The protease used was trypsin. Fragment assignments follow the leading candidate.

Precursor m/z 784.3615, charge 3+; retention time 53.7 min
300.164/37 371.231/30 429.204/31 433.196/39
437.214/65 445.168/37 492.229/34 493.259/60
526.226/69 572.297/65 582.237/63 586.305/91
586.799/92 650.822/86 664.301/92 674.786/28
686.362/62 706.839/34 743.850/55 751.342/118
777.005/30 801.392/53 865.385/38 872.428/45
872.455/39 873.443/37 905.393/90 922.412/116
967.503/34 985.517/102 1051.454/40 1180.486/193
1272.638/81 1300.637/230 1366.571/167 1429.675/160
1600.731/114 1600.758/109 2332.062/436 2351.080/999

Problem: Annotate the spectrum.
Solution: 492.229 is y4 | 664.301 is y6 | 751.342 is y7 | 865.385 is y8 | 433.196 is y8^2 | 922.412 is y9 | 1051.454 is y10 | 526.226 is y10^2 | 1180.486 is y11 | 1366.571 is y12 | 686.362 is b6 | 801.392 is b7 | 872.428 is b8 | 985.517 is b9 | 493.259 is b9^2 | 586.305 is b10^2 | 1300.637 is b11 | 650.822 is b11^2 | 1429.675 is b12 | 743.850 is b13^2 | 1600.758 is b14 | 905.393 is y9-NH3 | 582.237 is y11-NH3^2 | 674.786 is y12-H2O^2 | 967.503 is b9-H2O | 706.839 is b12-NH3^2 | 1272.638 is a11 | 2351.080 is p | 445.168 is internal WEE

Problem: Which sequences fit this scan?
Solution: {"IKDTDLDALWEEGNSTADETK": "almost certain, 99%"}

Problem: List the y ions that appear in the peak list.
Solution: y4, y6, y7, y8, y9, y10, y11 and y12.

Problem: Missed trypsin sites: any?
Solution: Number missed: 1, directly after K2.

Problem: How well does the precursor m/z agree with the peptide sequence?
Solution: Computed m/z 784.3677, giving -7.9 ppm error.